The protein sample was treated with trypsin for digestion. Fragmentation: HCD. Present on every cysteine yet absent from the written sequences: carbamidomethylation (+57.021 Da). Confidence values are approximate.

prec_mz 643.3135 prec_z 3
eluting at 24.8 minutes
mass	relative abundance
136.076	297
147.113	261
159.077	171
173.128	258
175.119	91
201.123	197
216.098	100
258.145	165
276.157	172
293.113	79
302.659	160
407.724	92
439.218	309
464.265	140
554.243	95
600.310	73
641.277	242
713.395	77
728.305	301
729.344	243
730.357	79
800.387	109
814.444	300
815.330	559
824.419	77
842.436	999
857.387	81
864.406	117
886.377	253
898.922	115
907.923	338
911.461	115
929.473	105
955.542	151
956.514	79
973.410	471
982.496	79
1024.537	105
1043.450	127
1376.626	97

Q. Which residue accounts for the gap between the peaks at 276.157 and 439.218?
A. The distance between the peaks is 163.061, which fits the residue mass of tyrosine (Y), 163.063.

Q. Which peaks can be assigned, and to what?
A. 842.436 b7, 973.410 y9, 907.923 y16^2, 439.218 y3, 728.305 y6, 814.444 a7, 136.076 Y immonium, 147.113 y1, 173.128 a2, 886.377 y8, 641.277 y5, 201.123 b2, 276.157 y2, 159.077 internal SA, 258.145 y2-H2O, 864.406 y15^2, 898.922 y16-H2O^2, 1024.537 b9-H2O, 216.098 internal SQ, 554.243 y4, 293.113 internal YE, 713.395 b6, 824.419 b7-H2O

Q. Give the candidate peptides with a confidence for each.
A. ISQLRDEISASSSDYEK
Confidence in the match: high
Alternative assignments: none

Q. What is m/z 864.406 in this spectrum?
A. The peak at m/z 864.406 is assigned to y15^2, which represents the last 15 residues (QLRDEISASSSDYEK), charge 2+.

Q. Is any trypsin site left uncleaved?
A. The missed-cleavage count is 1, with no cut after R5.

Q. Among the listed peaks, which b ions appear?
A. b2, b6 and b7.